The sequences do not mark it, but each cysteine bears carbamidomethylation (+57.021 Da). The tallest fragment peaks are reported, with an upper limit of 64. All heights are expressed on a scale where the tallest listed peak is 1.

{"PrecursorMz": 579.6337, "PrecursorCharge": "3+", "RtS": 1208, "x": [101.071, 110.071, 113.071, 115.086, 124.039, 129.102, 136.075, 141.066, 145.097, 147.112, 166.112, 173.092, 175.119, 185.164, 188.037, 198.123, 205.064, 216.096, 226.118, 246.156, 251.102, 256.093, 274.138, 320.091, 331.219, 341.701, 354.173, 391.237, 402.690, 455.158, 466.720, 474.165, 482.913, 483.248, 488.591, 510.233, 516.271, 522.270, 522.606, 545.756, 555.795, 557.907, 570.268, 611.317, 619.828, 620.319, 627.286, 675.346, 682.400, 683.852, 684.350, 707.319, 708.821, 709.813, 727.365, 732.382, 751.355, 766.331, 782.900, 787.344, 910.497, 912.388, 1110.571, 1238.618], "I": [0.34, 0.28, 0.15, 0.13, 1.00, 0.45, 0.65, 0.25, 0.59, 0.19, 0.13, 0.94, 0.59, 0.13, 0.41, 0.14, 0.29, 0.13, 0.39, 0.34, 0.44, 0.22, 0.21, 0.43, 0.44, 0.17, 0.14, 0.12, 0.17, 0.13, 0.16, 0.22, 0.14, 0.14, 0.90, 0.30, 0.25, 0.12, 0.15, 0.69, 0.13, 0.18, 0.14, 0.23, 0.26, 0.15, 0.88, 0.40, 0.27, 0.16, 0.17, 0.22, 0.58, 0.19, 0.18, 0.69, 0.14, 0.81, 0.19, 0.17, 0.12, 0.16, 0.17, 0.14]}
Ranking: {"TATPQQAQ(+0.98)EVHEKLR": "high, 95%"}
Calculated mass: 1735.8853 Da
Intensity explained: 38%
Cleavages seen: 9 of 14
From protein: Triosephosphate isomerase (TPI1, P60174)
Taxon: Homo sapiens
Measured neutral mass: 1735.879 Da
Order not fixed by the main ion series: T1-A2, A7-Q8, H11-L14
Assignments: imm(Q) at 101.071, imm(H) at 110.071, a2+ at 145.097, b2+ at 173.092, y1+ at 175.119, b3+ at 274.138, y5++ at 341.701, internal PQQ at 354.173, y6++ at 391.237, y12+++ at 488.591, y13+++ at 522.270, y13+++ isotope at 522.606, y9++ at 555.795, y10-NH3++ at 611.317, y10++ at 619.828, y11-NH3++ at 675.346, y5+ at 682.400, y11++ at 683.852, y11++ isotope at 684.350, y12++ at 732.382, y13++ at 782.900, y7+ at 910.497, y9+ at 1110.571, y10+ at 1238.618

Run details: The sample was sourced from Homo sapiens. The protease here was trypsin. Peptides were fragmented with HCD.